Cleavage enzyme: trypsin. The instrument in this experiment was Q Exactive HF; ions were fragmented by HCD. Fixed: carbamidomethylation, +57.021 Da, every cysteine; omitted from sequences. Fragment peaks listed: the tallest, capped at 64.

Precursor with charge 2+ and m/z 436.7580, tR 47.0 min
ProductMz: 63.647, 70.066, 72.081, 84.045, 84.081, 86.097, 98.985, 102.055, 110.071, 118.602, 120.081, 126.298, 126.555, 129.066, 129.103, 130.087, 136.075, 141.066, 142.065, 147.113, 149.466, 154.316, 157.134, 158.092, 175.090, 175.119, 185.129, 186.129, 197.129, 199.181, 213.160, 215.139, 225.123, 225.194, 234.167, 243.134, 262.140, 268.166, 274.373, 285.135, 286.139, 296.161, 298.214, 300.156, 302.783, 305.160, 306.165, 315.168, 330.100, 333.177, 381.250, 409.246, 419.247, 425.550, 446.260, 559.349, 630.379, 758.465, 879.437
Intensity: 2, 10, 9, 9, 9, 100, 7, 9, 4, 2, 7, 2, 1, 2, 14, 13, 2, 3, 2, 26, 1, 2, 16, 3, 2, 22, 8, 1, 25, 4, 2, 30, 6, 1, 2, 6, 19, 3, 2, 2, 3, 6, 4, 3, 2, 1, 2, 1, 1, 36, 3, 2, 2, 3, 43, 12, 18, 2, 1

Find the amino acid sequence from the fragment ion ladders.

For precursor m/z 436.7580 and charge 2+: neutral mass 871.501 Da.

For the y series, read from the C-terminus and start from water plus a proton (19.018):
y1 147.113: +128.095 = K
y2 262.140: +115.027 = D
y3 333.177: +71.037 = A
y4 446.260: +113.083 = L/I
y5 559.349: +113.089 = L/I
y6 630.379: +71.030 = A
The gap from the last y ion to the whole peptide (MH+) is 242.13, which corresponds to possibly E + L/I, or K + N

Combined: [242.13 Da]ALLADK. These steps give only the mass of each gap. L is written for L/I.

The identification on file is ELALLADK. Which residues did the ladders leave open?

242.13: EL, 242.127 by calculation
Its calculated mass is 871.501 Da, and the precursor gives 871.501.

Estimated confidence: 0.99
Peaks accounted for:
86.097  Imm-L/I
446.260  y4
333.177  y3
215.139  a2
147.113  y1
262.140  y2
630.379  y6
157.134  int. LA-CO
129.103  y1-H2O
130.087  y1-NH3
559.349  y5
84.045  Imm-E-H2O
102.055  a1
84.081  Imm-K-NH3
185.129  int. LA
296.161  b3-H2O
225.123  b2-H2O
243.134  b2
298.214  int. LAL
300.156  int. LAD
409.246  b4-H2O
315.168  y3-H2O